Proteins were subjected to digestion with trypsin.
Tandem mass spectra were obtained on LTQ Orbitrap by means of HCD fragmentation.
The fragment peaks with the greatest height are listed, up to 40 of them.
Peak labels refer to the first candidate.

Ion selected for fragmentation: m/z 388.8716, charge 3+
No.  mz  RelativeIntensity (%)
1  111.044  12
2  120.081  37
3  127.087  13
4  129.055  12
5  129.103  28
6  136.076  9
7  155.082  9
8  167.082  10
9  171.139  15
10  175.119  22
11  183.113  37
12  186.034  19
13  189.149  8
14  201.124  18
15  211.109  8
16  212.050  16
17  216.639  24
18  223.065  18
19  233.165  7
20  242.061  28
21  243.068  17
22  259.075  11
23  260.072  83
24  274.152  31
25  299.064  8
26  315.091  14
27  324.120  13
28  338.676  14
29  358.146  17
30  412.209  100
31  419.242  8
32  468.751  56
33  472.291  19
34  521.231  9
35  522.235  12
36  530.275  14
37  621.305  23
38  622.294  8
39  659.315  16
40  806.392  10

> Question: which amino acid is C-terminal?
Arginine (R)

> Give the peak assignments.
y1 +R = 175.119, y3²⁺ +RT = 216.639, y4²⁺ +D = 274.152, y5²⁺ +E = 338.676, y6²⁺ +F = 412.209, y7²⁺ +L = 468.751, y4-NH3 = 530.275, y5-NH3 = 659.315, b2-H2O = 211.109, a2 = 201.124, immonium F = 120.081

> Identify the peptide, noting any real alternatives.
EVLFEDRTR
Confidence: 99%

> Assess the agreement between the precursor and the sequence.
Theory gives m/z 388.8718; the error is then -0.4 ppm.

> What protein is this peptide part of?
Lysine-specific demethylase 9 (RSBN1, Q5VWQ0), residues 572 to 580.